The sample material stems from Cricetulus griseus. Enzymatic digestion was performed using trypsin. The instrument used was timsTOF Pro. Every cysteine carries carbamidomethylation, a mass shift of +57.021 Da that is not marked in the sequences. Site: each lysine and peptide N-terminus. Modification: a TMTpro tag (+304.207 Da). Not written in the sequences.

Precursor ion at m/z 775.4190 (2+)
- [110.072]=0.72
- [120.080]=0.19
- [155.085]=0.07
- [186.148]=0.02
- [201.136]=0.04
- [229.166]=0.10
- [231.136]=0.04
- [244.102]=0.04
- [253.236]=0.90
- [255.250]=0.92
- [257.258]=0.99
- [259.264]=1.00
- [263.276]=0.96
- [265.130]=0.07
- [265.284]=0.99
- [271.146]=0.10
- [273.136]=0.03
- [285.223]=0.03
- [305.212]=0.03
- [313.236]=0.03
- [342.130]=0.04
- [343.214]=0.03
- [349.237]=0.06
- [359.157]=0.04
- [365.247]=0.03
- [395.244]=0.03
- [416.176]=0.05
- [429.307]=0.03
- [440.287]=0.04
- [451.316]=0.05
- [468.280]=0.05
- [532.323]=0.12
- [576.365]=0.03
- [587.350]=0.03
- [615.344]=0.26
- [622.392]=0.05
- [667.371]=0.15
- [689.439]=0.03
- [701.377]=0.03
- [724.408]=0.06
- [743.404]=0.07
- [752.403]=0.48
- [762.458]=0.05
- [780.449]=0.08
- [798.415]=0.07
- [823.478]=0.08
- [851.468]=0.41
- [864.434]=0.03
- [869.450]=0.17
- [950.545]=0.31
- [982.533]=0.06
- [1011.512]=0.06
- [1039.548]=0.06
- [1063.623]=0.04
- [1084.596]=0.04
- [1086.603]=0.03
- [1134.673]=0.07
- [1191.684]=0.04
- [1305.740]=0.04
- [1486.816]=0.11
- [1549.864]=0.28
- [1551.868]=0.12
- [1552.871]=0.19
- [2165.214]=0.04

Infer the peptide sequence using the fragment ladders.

The precursor ion (m/z 775.4190, charge 2+) has a neutral mass of 1548.823 Da.

b series (read from the N-terminus; start 1.007, a proton):
b1 468.280: +467.273 = Y with the terminal +304.21
b2 615.344: +147.064 = F
b3 752.403: +137.059 = H
b4 851.468: +99.065 = V
b5 950.545: +99.077 = V
b6 1063.623: +113.078 = L/I
b7 1134.673: +71.050 = A
b8 1191.684: +57.011 = G
Difference between MH+ less water and the last b ion: 340.14 = a gap of unknown composition

Putting the steps together: YFHVVLAG{340.14}. This is not a full sequence. Leu and Ile weigh the same, so both are written L.

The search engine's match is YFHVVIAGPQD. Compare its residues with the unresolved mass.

340.14: PQD, 340.138 by calculation
Peptide mass: 1548.826 Da (calculated).

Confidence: confident
Ion assignments: {"359.157": "y3", "416.176": "y4", "468.280": "b1", "615.344": "b2", "752.403": "b3", "851.468": "b4", "950.545": "b5", "1063.623": "b6", "532.323": "b6 2+", "1134.673": "b7", "1191.684": "b8", "342.130": "y3-NH3", "440.287": "a1", "587.350": "a2", "724.408": "a3", "823.478": "a4", "110.072": "Imm-H", "120.080": "Imm-F", "305.212": "cleaved tag"}